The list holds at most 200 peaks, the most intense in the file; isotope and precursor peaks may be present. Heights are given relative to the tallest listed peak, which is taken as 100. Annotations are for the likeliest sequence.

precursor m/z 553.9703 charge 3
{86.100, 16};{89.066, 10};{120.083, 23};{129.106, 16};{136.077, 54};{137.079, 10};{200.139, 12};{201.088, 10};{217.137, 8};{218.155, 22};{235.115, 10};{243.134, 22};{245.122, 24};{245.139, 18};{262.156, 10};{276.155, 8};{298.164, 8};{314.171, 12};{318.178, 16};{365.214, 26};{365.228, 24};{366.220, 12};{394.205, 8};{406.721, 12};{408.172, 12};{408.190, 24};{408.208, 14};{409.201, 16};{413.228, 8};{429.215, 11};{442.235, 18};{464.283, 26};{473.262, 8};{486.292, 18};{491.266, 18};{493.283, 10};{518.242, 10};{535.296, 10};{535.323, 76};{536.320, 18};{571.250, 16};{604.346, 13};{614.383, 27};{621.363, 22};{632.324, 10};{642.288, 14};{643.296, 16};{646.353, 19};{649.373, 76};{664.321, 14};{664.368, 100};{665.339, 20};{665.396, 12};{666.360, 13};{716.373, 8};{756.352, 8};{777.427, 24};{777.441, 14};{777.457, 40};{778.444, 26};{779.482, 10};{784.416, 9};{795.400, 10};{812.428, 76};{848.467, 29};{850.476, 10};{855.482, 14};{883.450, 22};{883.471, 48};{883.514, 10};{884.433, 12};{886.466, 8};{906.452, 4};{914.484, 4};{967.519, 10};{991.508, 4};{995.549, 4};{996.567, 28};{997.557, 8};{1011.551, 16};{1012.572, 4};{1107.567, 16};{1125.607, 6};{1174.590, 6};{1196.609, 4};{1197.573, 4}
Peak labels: y3 at 365.214, y4 at 464.283, y5 at 535.323, y6 at 664.368, y7 at 777.457, y9 at 1011.551, b5 at 649.373, b6 at 812.428, b6^2 at 406.721, b7 at 883.471, b7^2 at 442.235, b8 at 996.567, b9 at 1125.607, y2-H2O at 200.139, y6-H2O at 646.353, b6-NH3 at 795.400, b9-H2O at 1107.567, a7 at 855.482, internal-EA at 201.088, internal-LE at 243.134, internal-ALE at 314.171, internal-AVF at 318.178, internal-PFY at 408.190, internal-PFYYA at 642.288, immonium F at 120.083, immonium Y at 136.077, immonium Y+i at 137.079, y3+i at 366.220
Possible peptides: {"KLPFYYALEAVFAK": "50%", "KIPFYYALEAVFAK": "50%"}
These differ only by I and L, which have the same mass.
Precursor neutral mass: 1658.889 Da

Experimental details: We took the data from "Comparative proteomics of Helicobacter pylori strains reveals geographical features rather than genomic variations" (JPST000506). Conditions of this sample: organism: Helicobacter pylori. Proteolytic enzyme: trypsin.